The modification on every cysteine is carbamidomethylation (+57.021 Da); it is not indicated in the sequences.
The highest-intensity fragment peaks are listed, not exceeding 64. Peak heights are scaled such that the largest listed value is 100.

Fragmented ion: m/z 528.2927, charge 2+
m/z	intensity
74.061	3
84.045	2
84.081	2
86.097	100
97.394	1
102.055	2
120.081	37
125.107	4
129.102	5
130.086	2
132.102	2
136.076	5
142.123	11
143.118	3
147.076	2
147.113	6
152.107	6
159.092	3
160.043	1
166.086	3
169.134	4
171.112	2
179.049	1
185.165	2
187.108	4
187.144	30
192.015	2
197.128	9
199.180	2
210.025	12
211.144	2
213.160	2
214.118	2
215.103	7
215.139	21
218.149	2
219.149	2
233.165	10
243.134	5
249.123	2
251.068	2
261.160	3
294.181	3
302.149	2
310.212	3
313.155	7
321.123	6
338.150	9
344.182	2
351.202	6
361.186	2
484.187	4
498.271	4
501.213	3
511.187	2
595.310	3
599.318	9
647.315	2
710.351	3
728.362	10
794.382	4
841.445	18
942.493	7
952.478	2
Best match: LTLETFGFK, 0.99
Calculated mass: 1054.5699 Da
Precursor error: +0.9 ppm
Share of listed intensity explained: 67%
Backbone bonds with an ion: 8 of 8
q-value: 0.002
Protein's organism: Porites lobata
Peptide ends: one end was not made by the enzyme
Annotated peaks: 147.113 is y1; 294.181 is y2; 351.202 is y3; 498.271 is y4; 599.318 is y5; 728.362 is y6; 841.445 is y7; 942.493 is y8; 215.139 is b2; 129.102 is y1-H2O; 130.086 is y1-NH3; 710.351 is y6-H2O; 197.128 is b2-H2O; 310.212 is b3-H2O; 187.144 is a2; 243.134 is internal LE; 249.123 is internal TF; 344.182 is internal TLE; 74.061 is immonium T; 84.045 is immonium E-H2O; 84.081 is immonium K-NH3; 86.097 is immonium L/I; 102.055 is immonium E; 120.081 is immonium F

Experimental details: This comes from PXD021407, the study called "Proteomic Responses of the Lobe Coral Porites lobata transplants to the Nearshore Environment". Sample from Porites lobata. Recorded for this sample: material: coral fragment; extract: host S9 post-mitochondrial protein fraction, tryptic digest. Protease: trypsin. Precursors were fragmented using HCD; instrument: Q Exactive.